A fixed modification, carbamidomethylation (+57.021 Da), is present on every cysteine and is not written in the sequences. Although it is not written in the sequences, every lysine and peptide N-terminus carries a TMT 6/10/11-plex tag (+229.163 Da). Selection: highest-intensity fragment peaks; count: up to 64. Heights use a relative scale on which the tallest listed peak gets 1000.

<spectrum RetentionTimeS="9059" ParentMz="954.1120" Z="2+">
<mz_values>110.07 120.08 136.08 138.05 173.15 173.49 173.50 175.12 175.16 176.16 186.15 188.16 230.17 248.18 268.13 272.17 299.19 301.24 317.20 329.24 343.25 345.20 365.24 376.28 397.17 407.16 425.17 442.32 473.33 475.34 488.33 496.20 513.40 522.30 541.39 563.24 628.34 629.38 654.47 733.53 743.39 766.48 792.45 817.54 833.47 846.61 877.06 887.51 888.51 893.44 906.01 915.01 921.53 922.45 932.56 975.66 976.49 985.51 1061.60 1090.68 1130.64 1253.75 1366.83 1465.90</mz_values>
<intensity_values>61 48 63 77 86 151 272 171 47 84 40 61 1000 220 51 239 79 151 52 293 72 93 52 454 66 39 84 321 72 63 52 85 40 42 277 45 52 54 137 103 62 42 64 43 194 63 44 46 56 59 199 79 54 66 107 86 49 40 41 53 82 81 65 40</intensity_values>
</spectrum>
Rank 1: VLVLYDEIKK
Confidence in the match: 65%
Lower-ranked matches: VLVLYDELKK 30%
Annotation under the best match: 136.08 is immonium Y, 230.17 is whole tag, 301.24 is a1, 329.24 is b1, 376.28 is y1, 442.32 is b2, 513.40 is a3, 541.39 is b3, 654.47 is b4, 733.53 is y2, 766.48 is b9++, 817.54 is b5, 846.61 is y3, 932.56 is b6, 975.66 is y4, 1061.60 is b7, 1090.68 is y5, 1253.75 is y6, 1366.83 is y7, 1465.90 is y8

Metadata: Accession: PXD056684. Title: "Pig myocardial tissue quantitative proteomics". Sample from Sus scrofa domesticus. Sample conditions: strain: Large White; material: myocardial tissue. The protein sample was treated with trypsin for digestion. Note that the data were acquired on Orbitrap Fusion with HCD fragmentation.